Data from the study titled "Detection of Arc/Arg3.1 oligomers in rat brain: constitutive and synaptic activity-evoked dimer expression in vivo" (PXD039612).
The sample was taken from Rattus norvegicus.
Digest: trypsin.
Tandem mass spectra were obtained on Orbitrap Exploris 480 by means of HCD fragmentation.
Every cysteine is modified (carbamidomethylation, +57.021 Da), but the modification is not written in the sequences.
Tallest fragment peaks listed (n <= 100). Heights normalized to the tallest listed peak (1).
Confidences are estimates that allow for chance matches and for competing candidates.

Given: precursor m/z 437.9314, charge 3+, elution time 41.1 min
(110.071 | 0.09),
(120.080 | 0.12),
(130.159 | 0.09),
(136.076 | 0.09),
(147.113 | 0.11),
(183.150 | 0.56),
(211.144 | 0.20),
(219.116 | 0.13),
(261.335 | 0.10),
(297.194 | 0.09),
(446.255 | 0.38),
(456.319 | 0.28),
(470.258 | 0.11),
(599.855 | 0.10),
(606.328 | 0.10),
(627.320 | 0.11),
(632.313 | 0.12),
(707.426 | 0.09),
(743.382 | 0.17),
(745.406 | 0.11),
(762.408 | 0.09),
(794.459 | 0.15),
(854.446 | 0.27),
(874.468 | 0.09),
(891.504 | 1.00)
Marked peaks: [(147.11, "y1"), (456.32, "y4"), (297.19, "y5^2+"), (707.43, "y6"), (794.46, "y7"), (891.50, "y8"), (446.26, "y8^2+"), (599.86, "y11^2+"), (211.14, "b2"), (874.47, "y8-NH3"), (183.15, "a2"), (606.33, "internal PPLPSN"), (632.31, "internal PSNHPV"), (110.07, "immonium H")]
Proposed peptide: LPPLPSNHPVLK, probability 0.99
PTMs: none | Formula: C62H102N16O15 | Calculated monoisotopic mass: 1310.7711 Da | Share of listed intensity explained: 71% | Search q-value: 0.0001 | Measured neutral mass: 1310.772 Da | Order taken from the database: P3-L4, P9-L11